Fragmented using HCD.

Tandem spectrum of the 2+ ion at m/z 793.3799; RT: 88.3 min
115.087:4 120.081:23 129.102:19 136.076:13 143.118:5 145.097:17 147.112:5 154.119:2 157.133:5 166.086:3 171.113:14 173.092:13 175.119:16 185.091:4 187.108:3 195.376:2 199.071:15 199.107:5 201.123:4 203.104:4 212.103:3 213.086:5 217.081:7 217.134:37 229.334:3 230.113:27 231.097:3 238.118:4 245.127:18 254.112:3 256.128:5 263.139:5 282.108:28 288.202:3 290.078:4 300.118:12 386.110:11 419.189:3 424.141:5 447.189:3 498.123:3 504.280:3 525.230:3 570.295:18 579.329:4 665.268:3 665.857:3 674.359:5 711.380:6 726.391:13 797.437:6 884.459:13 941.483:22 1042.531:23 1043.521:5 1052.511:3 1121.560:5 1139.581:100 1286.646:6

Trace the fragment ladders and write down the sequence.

In neutral form, the 2+ precursor at m/z 793.3799 has a mass of 1584.745 Da.

y ladder from the C-terminus, baseline water + proton = 19.018:
y1 175.119: +156.101 = R
y2 288.202: +113.083 = L/I
y 579.329: +291.127 = a gap that may be Q + Y (this step gives no order)
y 726.391: +147.062 = F
y 797.437: +71.046 = A
y 884.459: +87.022 = S
y 941.483: +57.024 = G
y 1042.531: +101.048 = T
y 1139.581: +97.050 = P
y 1286.646: +147.065 = F
Intact peptide (MH+) less the final y ion: 299.11 = a stretch that the mass alone does not identify

Series: b; read from: N-terminus; start: a proton (1.007):
b 300.118: +299.111 = a stretch that the mass alone does not identify
b 447.189: +147.071 = F

These steps get as far as [gap 299.111]FPTGSAF[gap 291.127]LR, leaving the gaps open. Leu and Ile weigh the same, so both are written L.

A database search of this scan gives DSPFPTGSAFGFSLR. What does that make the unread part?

Gap 299.111 -> DSP (299.112)
Gap 291.127 -> GFS (291.122)
Calculated mass 1584.757 Da; observed 1584.745 Da.

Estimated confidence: probable
Peaks accounted for:
175.119: y1
288.202: y2
579.329: y5
726.391: y6
797.437: y7
884.459: y8
941.483: y9
1042.531: y10
1139.581: y11
570.295: y11(2+)
1286.646: y12
300.118: b3
447.189: b4
1121.560: y11-H2O
282.108: b3-H2O
171.113: int. PT-CO
185.091: int. SP
199.107: int. PT
201.123: int. SL
217.134: int. PF-CO
238.118: int. PTG-H2O
245.127: int. PF
256.128: int. PTG
120.081: Imm-F